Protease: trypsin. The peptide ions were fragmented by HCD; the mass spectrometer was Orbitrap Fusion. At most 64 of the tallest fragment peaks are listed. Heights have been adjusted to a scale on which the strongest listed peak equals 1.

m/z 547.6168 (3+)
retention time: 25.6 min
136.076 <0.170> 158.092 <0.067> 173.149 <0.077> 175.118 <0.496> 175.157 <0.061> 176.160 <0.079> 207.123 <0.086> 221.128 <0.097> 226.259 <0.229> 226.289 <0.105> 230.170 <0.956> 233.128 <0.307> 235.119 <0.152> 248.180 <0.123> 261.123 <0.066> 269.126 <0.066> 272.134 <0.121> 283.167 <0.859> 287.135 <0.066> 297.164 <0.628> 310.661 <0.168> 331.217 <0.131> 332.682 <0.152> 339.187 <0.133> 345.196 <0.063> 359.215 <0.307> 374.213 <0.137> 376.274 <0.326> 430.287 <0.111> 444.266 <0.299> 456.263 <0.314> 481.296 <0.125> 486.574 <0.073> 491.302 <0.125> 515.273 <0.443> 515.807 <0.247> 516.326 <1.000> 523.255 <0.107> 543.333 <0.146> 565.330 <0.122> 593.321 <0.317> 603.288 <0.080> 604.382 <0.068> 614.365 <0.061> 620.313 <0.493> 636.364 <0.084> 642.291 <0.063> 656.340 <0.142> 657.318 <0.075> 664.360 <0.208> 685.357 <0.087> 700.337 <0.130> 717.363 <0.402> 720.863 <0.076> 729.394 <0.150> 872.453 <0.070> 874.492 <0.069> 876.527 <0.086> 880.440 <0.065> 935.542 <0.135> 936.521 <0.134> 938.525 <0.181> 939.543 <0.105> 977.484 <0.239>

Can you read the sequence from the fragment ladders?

Precursor m/z 547.6168 at 3+ works out to 1639.829 Da neutral mass.

y series from the C-terminal end, starting value H2O + H+ (19.018):
y1 175.118: +156.100 = R
y ion 523.255: +348.137 = unidentified residues
y ion 620.313: +97.058 = P
y ion 717.363: +97.050 = P
y ion 880.440: +163.077 = Y
y ion 977.484: +97.044 = P
Difference between MH+ and the last y ion: 663.35 = unidentified residues

b series, reading in from the N-terminus, initial value a proton (1.007):
b1 359.215: +358.208 = E with the terminal +229.16
b2 456.263: +97.048 = P
b3 593.321: +137.058 = H
b4 664.360: +71.039 = A

Sequence with mass gaps: (+229.16)-EPHAPYPP{348.137}R.

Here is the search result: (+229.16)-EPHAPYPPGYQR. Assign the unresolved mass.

348.137 Da is GYQ, whose residues add up to 348.143.
Peptide mass: 1639.831 Da (calculated).

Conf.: almost certain
Fragment assignments:
  230.170 cleaved tag
  297.164 b3^2+
  175.118 y1
  620.313 y5
  717.363 y6
  593.321 b3
  456.263 b2
  359.215 b1
  977.484 y8
  664.360 b4
  136.076 imm Y
  310.661 y5^2+
  332.682 b4^2+
  331.217 a1
  700.337 y6-17
  565.330 a3
  523.255 y4
  636.364 a4
  603.288 y5-17
  158.092 y1-17
  880.440 y7